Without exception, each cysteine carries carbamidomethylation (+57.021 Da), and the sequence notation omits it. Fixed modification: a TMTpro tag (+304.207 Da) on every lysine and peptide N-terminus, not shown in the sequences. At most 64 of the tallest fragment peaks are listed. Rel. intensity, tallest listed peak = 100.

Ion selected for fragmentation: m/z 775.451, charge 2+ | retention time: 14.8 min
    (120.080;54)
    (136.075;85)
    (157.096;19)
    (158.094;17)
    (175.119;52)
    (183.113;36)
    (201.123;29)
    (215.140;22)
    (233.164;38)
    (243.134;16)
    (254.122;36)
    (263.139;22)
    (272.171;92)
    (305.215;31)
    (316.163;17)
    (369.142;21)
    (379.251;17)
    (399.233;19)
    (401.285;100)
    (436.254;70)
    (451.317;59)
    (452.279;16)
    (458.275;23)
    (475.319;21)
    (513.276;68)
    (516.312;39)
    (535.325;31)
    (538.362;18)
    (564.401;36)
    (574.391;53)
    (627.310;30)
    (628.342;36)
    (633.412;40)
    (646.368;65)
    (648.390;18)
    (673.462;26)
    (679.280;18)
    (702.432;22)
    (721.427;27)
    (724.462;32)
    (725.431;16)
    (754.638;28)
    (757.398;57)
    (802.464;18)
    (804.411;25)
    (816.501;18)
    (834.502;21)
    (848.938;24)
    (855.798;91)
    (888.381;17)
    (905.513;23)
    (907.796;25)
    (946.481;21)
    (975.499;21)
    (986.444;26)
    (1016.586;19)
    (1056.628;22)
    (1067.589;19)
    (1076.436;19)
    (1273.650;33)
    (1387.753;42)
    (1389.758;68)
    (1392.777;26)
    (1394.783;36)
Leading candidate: MVVSIAEDLLR [0.99]
Mods: only the fixed ones | Explained intensity: 19% | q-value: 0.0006 | Source protein: HEAT repeat-containing protein 5B (HEATR5B, Q9P2D3) | Protein's organism: Homo sapiens
Fragment matches: 401.285 is y(3) | 436.254 is b(1) | 175.119 is y(1) | 516.312 is y(4) | 535.325 is b(2) | 305.215 is cleaved tag | 721.427 is b(4) | 834.502 is b(5) | 1016.586 is b(7)-H2O | 816.501 is b(5)-H2O | 158.094 is y(1)-NH3

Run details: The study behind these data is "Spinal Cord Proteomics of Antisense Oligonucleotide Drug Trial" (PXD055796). Source organism: Homo sapiens. Experimental condition: run type: fraction series; material: spinal cord tissue; extract: high-pH reversed-phase peptide fraction; fraction: 05. Digest: trypsin. For these measurements the instrument was Orbitrap Astral and fragmentation was done by HCD.